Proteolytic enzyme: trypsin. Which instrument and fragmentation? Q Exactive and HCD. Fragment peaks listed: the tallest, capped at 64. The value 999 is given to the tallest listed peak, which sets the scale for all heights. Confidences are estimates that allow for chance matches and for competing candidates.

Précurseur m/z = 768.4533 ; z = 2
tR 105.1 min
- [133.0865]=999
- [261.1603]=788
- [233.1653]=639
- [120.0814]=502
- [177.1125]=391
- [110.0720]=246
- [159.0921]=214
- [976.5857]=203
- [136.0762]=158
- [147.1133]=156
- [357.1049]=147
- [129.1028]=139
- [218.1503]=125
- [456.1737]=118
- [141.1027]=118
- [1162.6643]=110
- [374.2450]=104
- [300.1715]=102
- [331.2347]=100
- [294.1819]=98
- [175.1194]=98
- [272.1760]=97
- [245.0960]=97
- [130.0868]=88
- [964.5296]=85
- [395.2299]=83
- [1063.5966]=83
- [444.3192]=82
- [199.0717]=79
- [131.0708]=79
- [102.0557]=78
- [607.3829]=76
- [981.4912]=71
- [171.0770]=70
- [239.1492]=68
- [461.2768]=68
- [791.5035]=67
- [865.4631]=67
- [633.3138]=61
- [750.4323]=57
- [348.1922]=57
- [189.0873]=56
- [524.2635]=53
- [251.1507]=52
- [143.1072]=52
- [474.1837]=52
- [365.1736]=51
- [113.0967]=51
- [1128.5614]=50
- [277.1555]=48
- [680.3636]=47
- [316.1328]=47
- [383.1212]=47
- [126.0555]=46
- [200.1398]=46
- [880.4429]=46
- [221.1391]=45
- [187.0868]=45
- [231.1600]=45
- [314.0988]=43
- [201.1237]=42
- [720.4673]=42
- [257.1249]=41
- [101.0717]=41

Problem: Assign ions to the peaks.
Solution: 147.1133 (y1), 218.1503 (y2), 331.2347 (y3), 444.3192 (y4), 607.3829 (y5), 720.4673 (y6), 791.5035 (y7), 976.5857 (y9), 1162.6643 (y10), 261.1603 (b2), 374.2450 (b3), 129.1028 (y1-H2O), 130.0868 (y1-NH3), 200.1398 (y2-H2O), 201.1237 (y2-NH3), 233.1653 (a2), 257.1249 (int(GQA)), 272.1760 (int(LW-CO)), 277.1555 (int(LY)), 300.1715 (int(LW)), 348.1922 (int(ALY)), 461.2768 (int(ALYI)), 101.0717 (imm. Q), 120.0814 (imm. F), 136.0762 (imm. Y), 159.0921 (imm. W)

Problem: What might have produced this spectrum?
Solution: {"LFLWGQALYIIAK": 0.99}
Another precursor seems to contribute: ESDDPM[Oxidation]AYIHFTAEGEVTFK, charge 3, m/z 768.35; its peaks: 294.1819 (y2), 395.2299 (y3), 680.3636 (y6), 880.4429 (y8), 981.4912 (y9), 1128.5614 (y10)